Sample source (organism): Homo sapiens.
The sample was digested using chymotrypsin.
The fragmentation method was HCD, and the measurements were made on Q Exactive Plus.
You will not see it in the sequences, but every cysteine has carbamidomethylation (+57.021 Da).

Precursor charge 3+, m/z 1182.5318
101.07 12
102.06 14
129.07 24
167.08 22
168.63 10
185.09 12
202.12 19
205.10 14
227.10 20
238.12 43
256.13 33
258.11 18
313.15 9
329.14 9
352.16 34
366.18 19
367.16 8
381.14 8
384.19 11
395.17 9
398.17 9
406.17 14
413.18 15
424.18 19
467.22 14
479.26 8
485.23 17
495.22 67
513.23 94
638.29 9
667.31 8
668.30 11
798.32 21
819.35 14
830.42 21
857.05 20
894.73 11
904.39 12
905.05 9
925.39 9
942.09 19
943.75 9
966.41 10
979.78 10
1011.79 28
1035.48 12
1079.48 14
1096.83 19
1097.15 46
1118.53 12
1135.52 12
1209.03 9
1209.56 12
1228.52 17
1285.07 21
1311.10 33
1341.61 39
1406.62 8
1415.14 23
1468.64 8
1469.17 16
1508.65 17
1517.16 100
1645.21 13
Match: GAEPSAPGGGGSPGACPALGTKSCSSSCAVHDLIFW [strong, 90%]
PTMs: only the fixed ones; Formula: C150H229N43O51S3; Theoretical neutral mass: 3544.5810 Da; Precursor mass error: -2.1 ppm; Share of listed intensity explained: 53%; Cleavages seen: 10 of 35; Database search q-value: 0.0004; Precursor neutral mass: 3544.574 Da; Order not fixed by the main ion series: G1-A2, P4-A6, P7-G8, G9-S12, P13-G14, A15-C16, P17-V30, H31-I34
Identified fragments: 101.07 -> a2+, 102.06 -> imm(E), 129.07 -> b2+, 167.08 -> internal-PS-H2O, 185.09 -> internal-PS, 205.10 -> y1+, 227.10 -> internal-EP, 238.12 -> internal-PSA-H2O, 256.13 -> internal-PSA, 258.11 -> b3+, 313.15 -> internal-SAPG, 352.16 -> y2+, 366.18 -> internal-HDL, 413.18 -> internal-PGGGGS, 424.18 -> b5-H2O+, 467.22 -> internal-PSAPGG, 479.26 -> internal-HDLI, 485.23 -> a6+, 495.22 -> b6-H2O+, 513.23 -> b6+, 667.31 -> b8+, 830.42 -> y6+, 925.39 -> b12+, 1079.48 -> b14+, 1096.83 -> y33+++, 1097.15 -> y33+++ isotope, 1118.53 -> y20++, 1311.10 -> y24++